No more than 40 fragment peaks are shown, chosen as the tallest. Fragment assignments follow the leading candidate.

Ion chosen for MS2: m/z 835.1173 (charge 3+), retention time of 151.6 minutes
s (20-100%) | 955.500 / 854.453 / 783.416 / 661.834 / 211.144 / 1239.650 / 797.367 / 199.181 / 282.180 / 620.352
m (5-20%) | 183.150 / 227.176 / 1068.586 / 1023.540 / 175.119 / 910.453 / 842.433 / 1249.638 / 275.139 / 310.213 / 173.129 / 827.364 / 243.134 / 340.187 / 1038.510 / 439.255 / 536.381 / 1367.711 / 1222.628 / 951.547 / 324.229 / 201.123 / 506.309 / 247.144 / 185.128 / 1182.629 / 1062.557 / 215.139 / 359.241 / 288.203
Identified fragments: 175.119 is y1 | 183.150 is int LP-CO | 185.128 is int AL | 199.181 is a2 | 211.144 is int LP | 215.139 is int LT | 227.176 is b2 | 243.134 is int EL | 288.203 is y2 | 310.213 is int PLV | 324.229 is b3 | 359.241 is y3 | 439.255 is int PLVE | 506.309 is y4 | 536.381 is b5 | 620.352 is y5 | 783.416 is y6 | 854.453 is y7 | 955.500 is y8 | 1023.540 is b9 | 1068.586 is y9 | 1182.629 is y10 | 1222.628 is y11-NH3 | 1239.650 is y11 | 1367.711 is y12
Candidates:
* LLPLVEDNELQGNLTAYNFALR: confident
Theoretical neutral mass: 2502.3118 Da
Precursor mass error: +7.3 ppm
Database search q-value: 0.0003
Protein: Nedd8-activating enzyme E1 regulatory subunit (APP-BP1, Q9VTE9)
Position in protein: 401-422
Residues the ladder does not order: L4-V5, E6-E9

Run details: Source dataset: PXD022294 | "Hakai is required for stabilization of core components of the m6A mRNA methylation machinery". The sample derives from Drosophila melanogaster. Sample conditions: strain: S2R+; material: cells; silac mix: Hakai knockdown (heavy) vs lacZ control knockdown (light), forward. Proteolytic enzyme: trypsin. Fragmentation: HCD; instrument: Q Exactive Plus.